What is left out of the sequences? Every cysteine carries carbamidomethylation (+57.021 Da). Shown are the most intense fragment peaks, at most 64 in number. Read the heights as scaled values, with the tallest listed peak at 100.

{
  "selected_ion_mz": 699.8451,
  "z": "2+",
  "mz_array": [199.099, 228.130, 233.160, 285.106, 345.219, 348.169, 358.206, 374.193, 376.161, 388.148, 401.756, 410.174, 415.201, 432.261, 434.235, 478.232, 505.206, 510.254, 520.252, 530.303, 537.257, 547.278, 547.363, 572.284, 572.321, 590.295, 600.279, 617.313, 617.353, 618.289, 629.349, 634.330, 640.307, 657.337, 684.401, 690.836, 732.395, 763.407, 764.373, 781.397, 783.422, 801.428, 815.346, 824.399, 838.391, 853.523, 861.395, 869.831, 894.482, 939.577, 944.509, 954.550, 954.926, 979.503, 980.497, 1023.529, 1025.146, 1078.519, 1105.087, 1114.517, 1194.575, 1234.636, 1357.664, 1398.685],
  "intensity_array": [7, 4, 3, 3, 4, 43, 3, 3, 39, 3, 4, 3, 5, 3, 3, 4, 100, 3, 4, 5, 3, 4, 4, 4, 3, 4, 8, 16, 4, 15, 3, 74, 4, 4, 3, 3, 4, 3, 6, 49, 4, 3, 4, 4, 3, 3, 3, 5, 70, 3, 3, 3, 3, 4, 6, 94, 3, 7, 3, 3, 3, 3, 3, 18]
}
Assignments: 505.206 (b3+), 1023.529 (y8+), 634.330 (y5+), 894.482 (y7+), 781.397 (y6+), 348.169 (a2+), 376.161 (b2+), 1398.685 (p+), 618.289 (b4+), 600.279 (b4-H2O+), 764.373 (y6-NH3+), 520.252 (y4-NH3+), 590.295 (a4+), 690.836 (p-H2O++)
Best candidate: (+26.02)-YWEIFPNTFR (0.35)
Measured neutral mass: 1397.676 Da

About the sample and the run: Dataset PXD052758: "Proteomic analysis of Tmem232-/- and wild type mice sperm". The sample was sourced from Mus musculus. The sample: material: sperm from caudal epididymis; time: 8 weeks old; multiplexed genotypes: Tmem232 knockout and wild type. Protease: trypsin. Mass spectrometer: timsTOF Pro. The software merged each recognised isotope cluster into one peak at charge 1.